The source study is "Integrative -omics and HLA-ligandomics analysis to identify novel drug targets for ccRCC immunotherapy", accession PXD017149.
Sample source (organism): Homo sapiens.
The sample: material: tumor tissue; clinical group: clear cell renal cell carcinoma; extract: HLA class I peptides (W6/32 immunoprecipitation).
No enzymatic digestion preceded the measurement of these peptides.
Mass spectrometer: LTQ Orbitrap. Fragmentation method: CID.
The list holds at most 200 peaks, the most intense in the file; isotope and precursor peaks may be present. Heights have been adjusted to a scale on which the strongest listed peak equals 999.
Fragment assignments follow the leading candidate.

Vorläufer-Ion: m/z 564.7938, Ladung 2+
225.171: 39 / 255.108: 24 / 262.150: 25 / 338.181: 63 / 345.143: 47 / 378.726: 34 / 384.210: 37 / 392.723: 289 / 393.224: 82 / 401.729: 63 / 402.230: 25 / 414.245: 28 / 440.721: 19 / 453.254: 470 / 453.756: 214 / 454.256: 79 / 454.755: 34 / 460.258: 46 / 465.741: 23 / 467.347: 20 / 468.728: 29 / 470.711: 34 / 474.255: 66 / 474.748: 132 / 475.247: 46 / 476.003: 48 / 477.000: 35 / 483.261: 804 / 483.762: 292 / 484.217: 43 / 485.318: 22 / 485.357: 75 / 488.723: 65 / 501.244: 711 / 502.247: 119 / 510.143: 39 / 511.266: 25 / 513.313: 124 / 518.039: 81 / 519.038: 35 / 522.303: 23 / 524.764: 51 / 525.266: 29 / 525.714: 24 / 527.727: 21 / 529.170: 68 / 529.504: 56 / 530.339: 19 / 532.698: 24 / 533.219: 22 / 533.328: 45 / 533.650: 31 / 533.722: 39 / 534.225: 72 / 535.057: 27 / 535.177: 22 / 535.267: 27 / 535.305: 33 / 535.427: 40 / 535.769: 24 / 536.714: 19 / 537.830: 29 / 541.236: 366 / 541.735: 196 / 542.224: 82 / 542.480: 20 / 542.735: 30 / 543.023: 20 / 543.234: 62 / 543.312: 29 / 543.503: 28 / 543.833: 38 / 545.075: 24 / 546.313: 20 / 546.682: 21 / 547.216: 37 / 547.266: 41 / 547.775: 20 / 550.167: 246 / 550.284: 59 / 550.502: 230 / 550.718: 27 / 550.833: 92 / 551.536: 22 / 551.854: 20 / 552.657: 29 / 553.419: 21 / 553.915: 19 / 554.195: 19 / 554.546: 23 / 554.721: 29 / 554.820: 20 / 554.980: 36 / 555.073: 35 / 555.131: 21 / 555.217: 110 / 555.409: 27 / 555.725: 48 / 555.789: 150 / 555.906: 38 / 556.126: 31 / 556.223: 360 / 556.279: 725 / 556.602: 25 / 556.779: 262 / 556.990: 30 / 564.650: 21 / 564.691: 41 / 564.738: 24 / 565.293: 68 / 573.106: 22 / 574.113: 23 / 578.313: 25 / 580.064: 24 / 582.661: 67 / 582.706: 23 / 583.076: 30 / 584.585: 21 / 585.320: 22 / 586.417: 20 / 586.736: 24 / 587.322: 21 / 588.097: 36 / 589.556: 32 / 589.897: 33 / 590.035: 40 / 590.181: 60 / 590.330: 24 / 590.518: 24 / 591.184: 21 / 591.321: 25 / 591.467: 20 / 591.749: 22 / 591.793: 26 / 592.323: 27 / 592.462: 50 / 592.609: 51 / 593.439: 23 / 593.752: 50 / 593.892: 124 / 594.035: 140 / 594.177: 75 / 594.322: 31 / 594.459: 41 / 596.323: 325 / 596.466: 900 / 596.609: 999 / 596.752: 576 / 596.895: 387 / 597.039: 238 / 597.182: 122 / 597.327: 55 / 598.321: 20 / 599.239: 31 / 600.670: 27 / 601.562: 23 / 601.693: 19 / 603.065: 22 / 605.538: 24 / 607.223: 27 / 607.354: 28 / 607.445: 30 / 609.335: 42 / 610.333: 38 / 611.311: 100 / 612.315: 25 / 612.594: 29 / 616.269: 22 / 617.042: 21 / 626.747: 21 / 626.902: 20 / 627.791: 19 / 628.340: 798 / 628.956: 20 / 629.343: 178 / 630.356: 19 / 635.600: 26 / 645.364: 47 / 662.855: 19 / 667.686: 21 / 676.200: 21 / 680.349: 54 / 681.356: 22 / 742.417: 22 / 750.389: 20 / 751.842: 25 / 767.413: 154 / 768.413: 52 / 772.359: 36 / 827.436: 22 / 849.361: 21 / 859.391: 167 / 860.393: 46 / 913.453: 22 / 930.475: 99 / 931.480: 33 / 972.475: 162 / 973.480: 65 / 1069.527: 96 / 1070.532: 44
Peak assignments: y2 at 345.143 | b7-NH3++ at 384.210 | b7++ at 392.723 | b7++ 13C at 393.224 | b4 at 414.245 | b8-NH3++ at 465.741 | b8++ at 474.255 | y3-NH3 at 484.217 | a5 at 485.318 | y3 at 501.244 | y3 13C at 502.247 | b5 at 513.313 | precursor-H2O++ at 555.789 | precursor-NH3++ at 556.279 | precursor-NH3++ 13C at 556.779 | y4-NH3 at 599.239 | b6-NH3 at 611.311 | b6-NH3 13C at 612.315 | y4 at 616.269 | b6 at 628.340 | b6 13C at 629.343 | b7-NH3 at 767.413 | b7-NH3 13C at 768.413 | y6 at 772.359 | y7 at 859.391 | y7 13C at 860.393 | b8-NH3 at 930.475 | b8-NH3 13C at 931.480 | y8 at 972.475 | y8 13C at 973.480
Potential peptides: {"RISGVDRYY": "99%"}
Modified residues: none | Explained intensity: 28% | Bond coverage: 8 of 8 | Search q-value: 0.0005 | Source protein: NADH dehydrogenase [ubiquinone] 1 alpha subcomplex subunit 1 (NDUFA1, O15239) | Location: 53-61